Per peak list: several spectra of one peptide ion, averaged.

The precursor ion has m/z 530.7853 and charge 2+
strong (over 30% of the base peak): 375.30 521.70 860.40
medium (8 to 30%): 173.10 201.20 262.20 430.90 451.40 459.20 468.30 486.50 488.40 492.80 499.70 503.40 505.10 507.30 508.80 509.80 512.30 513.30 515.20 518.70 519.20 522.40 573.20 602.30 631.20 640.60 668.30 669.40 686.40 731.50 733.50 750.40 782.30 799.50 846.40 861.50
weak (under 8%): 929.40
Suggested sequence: SIEENILSR, 99%
Calculated mass: 1059.5560 Da
Matched intensity: 55%
Cleavages seen: 6 of 8
From protein: SWI/SNF chromatin-remodeling complex subunit snf22 (snf22, O94421)
Location: 1316-1324
Assigned peaks: 173.10 a2, 201.20 b2, 262.20 y2, 375.30 y3, 430.90 y7²⁺, 459.20 b4, 488.40 y4, 521.70 p-H2O²⁺, 573.20 b5, 602.30 y5, 668.30 b6-H2O, 686.40 b6, 731.50 y6, 799.50 b7, 860.40 y7, 861.50 y7 isotope

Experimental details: Species of origin: Schizosaccharomyces pombe. The data were collected using CID fragmentation. Fragment masses are of low resolution, good to about 0.5 m/z.